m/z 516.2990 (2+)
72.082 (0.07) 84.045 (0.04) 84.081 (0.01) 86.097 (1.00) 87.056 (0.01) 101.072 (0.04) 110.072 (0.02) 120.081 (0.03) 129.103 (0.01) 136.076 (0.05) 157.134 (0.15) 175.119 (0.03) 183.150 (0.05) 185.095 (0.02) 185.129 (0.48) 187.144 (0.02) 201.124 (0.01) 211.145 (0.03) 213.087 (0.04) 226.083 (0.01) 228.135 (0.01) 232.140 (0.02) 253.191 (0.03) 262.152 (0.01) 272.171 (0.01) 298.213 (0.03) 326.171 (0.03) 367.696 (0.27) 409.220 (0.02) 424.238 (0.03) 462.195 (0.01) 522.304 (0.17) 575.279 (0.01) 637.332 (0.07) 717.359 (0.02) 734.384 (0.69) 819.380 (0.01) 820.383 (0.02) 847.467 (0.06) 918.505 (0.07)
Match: IAIPDLFSR
Confidence in the match: near certain, 99%
Other contenders: none
Chemical formula: C48H78N12O13 | Monoisotopic mass: 1030.5811 Da | Error: +2.2 ppm | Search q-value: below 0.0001 | Neutral mass: 1030.583 Da
Marked peaks:
| m/z | ion |
|---|---|
| 175.119 | y1 |
| 262.152 | y2 |
| 409.220 | y3 |
| 522.304 | y4 |
| 637.332 | y5 |
| 734.384 | y6 |
| 367.696 | y6²⁺ |
| 847.467 | y7 |
| 424.238 | y7²⁺ |
| 918.505 | y8 |
| 185.129 | b2 |
| 298.213 | b3 |
| 717.359 | y6-NH3 |
| 157.134 | a2 |
| 183.150 | int. IP-CO |
| 185.095 | int. PD-CO |
| 211.145 | int. IP |
| 213.087 | int. PD |
| 326.171 | int. IPD |
| 86.097 | Imm-L/I |
| 120.081 | Imm-F |

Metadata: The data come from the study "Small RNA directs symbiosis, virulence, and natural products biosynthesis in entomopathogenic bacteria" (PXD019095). The sample analysed here came from Photorhabdus laumondii. Digestion was done with trypsin. The peptides were measured on Q Exactive.